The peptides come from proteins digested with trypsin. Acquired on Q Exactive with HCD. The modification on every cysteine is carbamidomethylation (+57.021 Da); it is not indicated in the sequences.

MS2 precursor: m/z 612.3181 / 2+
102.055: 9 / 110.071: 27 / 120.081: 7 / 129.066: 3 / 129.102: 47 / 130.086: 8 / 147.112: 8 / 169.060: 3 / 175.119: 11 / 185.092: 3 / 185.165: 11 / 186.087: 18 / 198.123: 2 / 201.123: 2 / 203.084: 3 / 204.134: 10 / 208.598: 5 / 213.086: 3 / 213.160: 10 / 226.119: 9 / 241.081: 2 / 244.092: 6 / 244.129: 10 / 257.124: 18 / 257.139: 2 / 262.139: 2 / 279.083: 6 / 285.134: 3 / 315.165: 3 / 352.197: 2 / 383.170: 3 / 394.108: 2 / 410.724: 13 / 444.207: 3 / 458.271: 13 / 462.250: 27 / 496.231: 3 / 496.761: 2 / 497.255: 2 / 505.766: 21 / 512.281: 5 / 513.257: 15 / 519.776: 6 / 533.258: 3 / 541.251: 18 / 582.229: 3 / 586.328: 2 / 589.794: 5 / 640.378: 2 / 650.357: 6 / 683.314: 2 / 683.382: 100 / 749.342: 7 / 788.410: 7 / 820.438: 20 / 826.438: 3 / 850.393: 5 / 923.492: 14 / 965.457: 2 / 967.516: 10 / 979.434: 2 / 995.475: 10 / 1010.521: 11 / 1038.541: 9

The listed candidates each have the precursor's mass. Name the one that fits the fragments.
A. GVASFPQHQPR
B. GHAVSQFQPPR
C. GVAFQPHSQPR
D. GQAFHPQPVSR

The answer is D.

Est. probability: 99%
Annotation:
y6 683.382
Imm-H 110.071
y7 820.438
b5 541.251
b3 257.124
b2 186.087
a5 513.257
y4 458.271
y7^2 410.724
y1 175.119
y8 967.516
int PQ 226.119
y9 1038.541
b7-17 749.342
Imm-F 120.081
y9^2 519.776
int FH 285.134
b2-17 169.060
int PQ-28 198.123
y5 586.328
int FH-28 257.139